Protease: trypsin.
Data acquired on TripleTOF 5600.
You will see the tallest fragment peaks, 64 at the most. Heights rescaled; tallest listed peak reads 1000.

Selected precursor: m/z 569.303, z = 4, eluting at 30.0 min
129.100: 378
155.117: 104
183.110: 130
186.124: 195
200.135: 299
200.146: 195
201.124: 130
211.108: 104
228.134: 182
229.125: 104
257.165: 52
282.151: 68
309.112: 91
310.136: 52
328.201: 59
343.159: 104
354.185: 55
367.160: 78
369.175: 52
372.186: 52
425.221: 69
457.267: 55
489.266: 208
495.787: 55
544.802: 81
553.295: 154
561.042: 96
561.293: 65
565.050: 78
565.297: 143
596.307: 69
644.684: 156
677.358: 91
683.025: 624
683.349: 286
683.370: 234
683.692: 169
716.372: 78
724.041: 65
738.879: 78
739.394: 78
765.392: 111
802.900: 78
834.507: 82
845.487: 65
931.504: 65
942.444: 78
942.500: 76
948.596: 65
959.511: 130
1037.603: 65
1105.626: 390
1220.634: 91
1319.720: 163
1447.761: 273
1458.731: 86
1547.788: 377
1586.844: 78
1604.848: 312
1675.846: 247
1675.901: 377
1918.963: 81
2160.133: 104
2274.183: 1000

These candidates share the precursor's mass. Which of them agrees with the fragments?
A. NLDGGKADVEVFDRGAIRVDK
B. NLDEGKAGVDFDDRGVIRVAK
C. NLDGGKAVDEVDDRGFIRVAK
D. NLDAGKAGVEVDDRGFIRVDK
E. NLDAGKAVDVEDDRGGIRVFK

Candidate D, NLDAGKAGVEVDDRGFIRVDK.

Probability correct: 0.99
Annotated peaks: {"b2-NH3": 211.108, "b2": 228.134, "AGKA internal": 328.201, "b3": 343.159, "DAGK internal": 372.186, "y8²⁺": 495.787, "y9-NH3²⁺": 544.802, "prec-NH3⁴⁺": 565.050, "prec-NH3⁴⁺+i": 565.297, "y18³⁺": 644.684, "y19³⁺": 683.025, "y12-NH3²⁺": 716.372, "y13-H2O²⁺": 765.392, "y9": 1105.626, "y10": 1220.634, "y11": 1319.720, "y13": 1547.788, "y14-H2O": 1586.844, "y14": 1604.848, "y15": 1675.901, "y20": 2160.133, "prec": 2274.183}